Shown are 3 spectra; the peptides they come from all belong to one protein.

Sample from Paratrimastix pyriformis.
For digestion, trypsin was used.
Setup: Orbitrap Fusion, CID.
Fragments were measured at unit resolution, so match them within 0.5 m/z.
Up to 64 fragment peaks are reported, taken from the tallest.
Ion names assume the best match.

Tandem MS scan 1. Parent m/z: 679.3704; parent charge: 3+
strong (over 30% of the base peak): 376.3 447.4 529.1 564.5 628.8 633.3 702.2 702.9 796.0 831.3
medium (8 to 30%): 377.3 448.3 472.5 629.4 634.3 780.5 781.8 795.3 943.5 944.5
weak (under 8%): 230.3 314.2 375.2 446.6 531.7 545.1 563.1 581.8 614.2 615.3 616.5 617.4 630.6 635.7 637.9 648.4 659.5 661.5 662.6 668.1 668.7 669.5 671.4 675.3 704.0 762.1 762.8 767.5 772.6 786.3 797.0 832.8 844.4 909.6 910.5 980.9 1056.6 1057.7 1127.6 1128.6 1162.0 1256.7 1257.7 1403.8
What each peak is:
* 831.3 = b13++
* 564.5 = b9++
* 447.4 = y2+
* 376.3 = y1+
* 628.8 = b10++
* 633.3 = y3+
* 702.2 = b11++
* 529.1 = b8++
* 795.3 = b12++ or y12-H2O++
* 634.3 = y3+ iso1
* 780.5 = y4+
* 472.5 = b7++
* 448.3 = y2+ iso1
* 943.5 = b7+
* 377.3 = y1+ iso1
* 844.4 = b6+
* 1056.6 = b8+
* 909.6 = y5+
* 616.5 = y3-NH3+
* 1256.7 = b10+
* 1127.6 = b9+
* 1257.7 = b10+ iso1
* 1403.8 = b11+
Ranking:
#1 [TMT6plex]-EADMPAVLAEFWAK[TMT6plex]: 99%

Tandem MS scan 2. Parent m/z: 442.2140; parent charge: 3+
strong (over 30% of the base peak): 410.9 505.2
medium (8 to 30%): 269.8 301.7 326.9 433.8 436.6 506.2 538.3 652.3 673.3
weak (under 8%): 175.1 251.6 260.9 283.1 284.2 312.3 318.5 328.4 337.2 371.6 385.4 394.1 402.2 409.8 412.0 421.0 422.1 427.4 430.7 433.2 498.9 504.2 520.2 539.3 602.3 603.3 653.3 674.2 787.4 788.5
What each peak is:
* 410.9 = y7++
* 505.2 = b2+
* 538.3 = y4+
* 301.7 = b3++
* 269.8 = y4++
* 433.8 = b6-H2O++
* 673.3 = b4+
* 506.2 = b2+ iso1
* 326.9 = y5++
* 436.6 = precursor-H2O+++
* 652.3 = y5+
* 602.3 = b3+
* 337.2 = b4++
* 539.3 = y4+ iso1
* 787.4 = b5+
* 312.3 = y2+
* 788.5 = b5+ iso1
* 394.1 = b5++
* 674.2 = b4+ iso1
* 653.3 = y5+ iso1
* 603.3 = b3+ iso1
Ranking:
#1 [TMT6plex]-C[Carbamidomethyl]DPANPEHR: 99%

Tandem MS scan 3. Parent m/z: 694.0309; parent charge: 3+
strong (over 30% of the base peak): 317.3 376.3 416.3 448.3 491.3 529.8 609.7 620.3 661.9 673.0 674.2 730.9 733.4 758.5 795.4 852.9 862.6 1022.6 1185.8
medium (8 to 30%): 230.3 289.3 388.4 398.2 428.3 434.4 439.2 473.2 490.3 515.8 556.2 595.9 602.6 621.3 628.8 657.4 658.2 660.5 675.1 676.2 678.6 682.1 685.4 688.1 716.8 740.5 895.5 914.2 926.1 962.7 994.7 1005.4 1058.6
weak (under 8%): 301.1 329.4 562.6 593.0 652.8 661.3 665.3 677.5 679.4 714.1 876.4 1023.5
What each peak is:
* 674.2 = b9++
* 620.3 = y3+
* 733.4 = y4+
* 1022.6 = y6+
* 448.3 = b6++
* 661.9 = y8++
* 730.9 = b10++
* 376.3 = y1+
* 609.7 = b8++
* 758.5 = b5+
* 529.8 = b7++
* 852.9 = b12++
* 1185.8 = y7+
* 862.6 = y5+
* 491.3 = y2+
* 795.4 = b11++
* 895.5 = b6+
* 740.5 = b5-H2O+
* 657.4 = b4+
* 688.1 = precursor-H2O+++
* 1058.6 = b7+
* 621.3 = y3+ iso1
* 658.2 = b4+ iso1
* 428.3 = b2+
* 556.2 = b3+
* 665.3 = b9-H2O++
* 329.4 = b1+
* 876.4 = y12++
* 652.8 = y8-H2O++
* 301.1 = a1+
* 1023.5 = y6+ iso1
Ranking:
#1 [TMT6plex]-VVQTTHYC[Carbamidomethyl]EIEDK[TMT6plex]: 99%

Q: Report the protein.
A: DNA helicase (PAPYR_5678, A0ABQ8ULA4).

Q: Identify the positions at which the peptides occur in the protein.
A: VVQTTHYCEIEDK (146-158), EADMPAVLAEFWAK (1189-1202), CDPANPEHR (1292-1300).

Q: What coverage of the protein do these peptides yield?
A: Of 1495 residues, they cover 36 (2%).